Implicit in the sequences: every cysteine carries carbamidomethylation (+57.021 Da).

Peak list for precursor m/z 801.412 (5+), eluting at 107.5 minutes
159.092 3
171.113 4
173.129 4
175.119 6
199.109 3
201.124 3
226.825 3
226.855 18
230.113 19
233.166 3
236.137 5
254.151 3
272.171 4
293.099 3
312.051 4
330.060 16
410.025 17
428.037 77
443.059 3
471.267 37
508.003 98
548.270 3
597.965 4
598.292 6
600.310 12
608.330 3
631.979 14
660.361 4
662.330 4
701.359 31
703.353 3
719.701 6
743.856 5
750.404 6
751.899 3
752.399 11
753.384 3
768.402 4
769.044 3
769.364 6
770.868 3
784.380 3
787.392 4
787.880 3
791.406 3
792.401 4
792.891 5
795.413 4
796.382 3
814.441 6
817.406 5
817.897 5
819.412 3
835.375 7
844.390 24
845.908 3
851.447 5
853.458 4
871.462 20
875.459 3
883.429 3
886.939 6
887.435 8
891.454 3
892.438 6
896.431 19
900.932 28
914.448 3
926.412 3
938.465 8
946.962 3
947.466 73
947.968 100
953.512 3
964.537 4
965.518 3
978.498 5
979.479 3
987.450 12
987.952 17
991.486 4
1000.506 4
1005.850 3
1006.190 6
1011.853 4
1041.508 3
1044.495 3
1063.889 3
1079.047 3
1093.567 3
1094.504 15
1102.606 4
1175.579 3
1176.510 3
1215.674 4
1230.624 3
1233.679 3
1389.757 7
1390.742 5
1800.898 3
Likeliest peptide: LFNNKPDEHLDYSNIPTVVFSHPPIGTVGLTEPQAR - 0.90
Modified residues: none | Molecular formula: C181H276N48O55 | Theoretical neutral mass: 4002.0276 Da | Matched intensity: 21% | Bond coverage: 14 of 35 | Protein match: Glutathione reductase (gor, P06715) | Organism: Escherichia coli | Measured neutral mass: 4002.024 Da | Order not shown by the fragments: L1-H9, L10-D11, P16-V18, V19-T27, P33-A35
Matched peaks:
y1	175.119
a2	233.166
y4^2	236.137
y4	471.267
b9^2	548.270
y5	600.310
b11^2	662.330
y6	701.359
b12^2	743.856
y7	814.441
b14-H2O^2	835.375
b14^2	844.390
y8-H2O	853.458
y8	871.462
b15^2	900.932
y18^2	953.512
b27^3	1011.853
b29^3	1063.889
y23^2	1215.674

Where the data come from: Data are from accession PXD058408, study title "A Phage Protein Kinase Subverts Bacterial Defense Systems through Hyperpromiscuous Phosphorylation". Sampled organism(s): Escherichia coli. Experimental condition: material: cells. Enzyme used for proteolysis: trypsin. Spectra were acquired by HCD fragmentation.